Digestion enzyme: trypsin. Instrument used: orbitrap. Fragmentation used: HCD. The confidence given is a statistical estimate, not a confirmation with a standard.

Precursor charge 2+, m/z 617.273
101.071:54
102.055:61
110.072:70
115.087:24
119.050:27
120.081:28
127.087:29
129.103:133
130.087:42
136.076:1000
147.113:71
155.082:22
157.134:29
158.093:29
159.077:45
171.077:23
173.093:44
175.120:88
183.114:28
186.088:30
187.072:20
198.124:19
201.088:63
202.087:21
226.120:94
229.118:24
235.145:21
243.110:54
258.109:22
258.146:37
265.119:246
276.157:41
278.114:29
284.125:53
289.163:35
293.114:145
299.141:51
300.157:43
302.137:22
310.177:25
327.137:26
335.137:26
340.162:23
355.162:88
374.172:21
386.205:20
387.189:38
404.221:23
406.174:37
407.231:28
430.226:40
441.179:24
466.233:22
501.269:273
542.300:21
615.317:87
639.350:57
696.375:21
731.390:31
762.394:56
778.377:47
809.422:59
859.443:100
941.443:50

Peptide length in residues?
Residue count: 9.

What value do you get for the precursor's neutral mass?
With 1.00728 as the proton mass, (m/z − 1.00728) × 2 = 1232.531 Da.

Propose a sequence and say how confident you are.
YEYYNPQEK
ID confidence: almost certain, 99%

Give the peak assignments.
* 101.071 = immonium Q
* 102.055 = immonium E
* 129.103 = y1-H2O
* 130.087 = y1-NH3
* 136.076 = immonium Y
* 147.113 = y1
* 198.124 = internal PQ-CO
* 226.120 = internal PQ
* 258.109 = internal QE
* 258.146 = y2-H2O
* 265.119 = a2
* 276.157 = y2
* 278.114 = internal YN
* 293.114 = b2
* 299.141 = internal YY-CO
* 327.137 = internal YY
* 340.162 = internal NPQ
* 355.162 = internal PQE
* 386.205 = y3-H2O
* 387.189 = y3-NH3
* 441.179 = internal YYN
* 501.269 = y4
* 615.317 = y5
* 778.377 = y6
* 941.443 = y7